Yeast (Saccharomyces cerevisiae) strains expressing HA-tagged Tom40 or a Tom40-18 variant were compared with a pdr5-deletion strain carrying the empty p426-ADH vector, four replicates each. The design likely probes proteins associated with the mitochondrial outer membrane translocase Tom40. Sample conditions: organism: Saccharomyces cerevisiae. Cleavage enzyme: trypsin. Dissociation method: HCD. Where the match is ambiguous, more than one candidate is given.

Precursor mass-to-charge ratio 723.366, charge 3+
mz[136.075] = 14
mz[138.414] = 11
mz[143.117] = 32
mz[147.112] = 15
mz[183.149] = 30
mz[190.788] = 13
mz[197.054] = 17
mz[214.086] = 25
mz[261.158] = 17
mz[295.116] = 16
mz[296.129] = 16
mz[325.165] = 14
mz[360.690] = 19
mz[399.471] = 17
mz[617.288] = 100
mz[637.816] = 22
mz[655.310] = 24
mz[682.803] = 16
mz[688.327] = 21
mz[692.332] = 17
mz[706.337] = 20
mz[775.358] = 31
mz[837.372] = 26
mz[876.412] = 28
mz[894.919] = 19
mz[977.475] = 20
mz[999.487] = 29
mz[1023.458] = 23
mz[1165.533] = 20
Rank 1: GIPITAEHAISTTTSAPSGDNK
Estimated confidence: 90%
Molecular formula: C91H150N26O35
Intensity explained: 43%
Neutral mass: 2167.076 Da
Stretches of unproven order: G1-I2, P3-I10, S11-T13, P17-D20
Fragment matches:
m/z 617.288: y6
m/z 143.117: a2
m/z 775.358: y8
m/z 999.487: y20 2+
m/z 876.412: y9
m/z 688.327: y7
m/z 1165.533: y12
m/z 261.158: y2
m/z 147.112: y1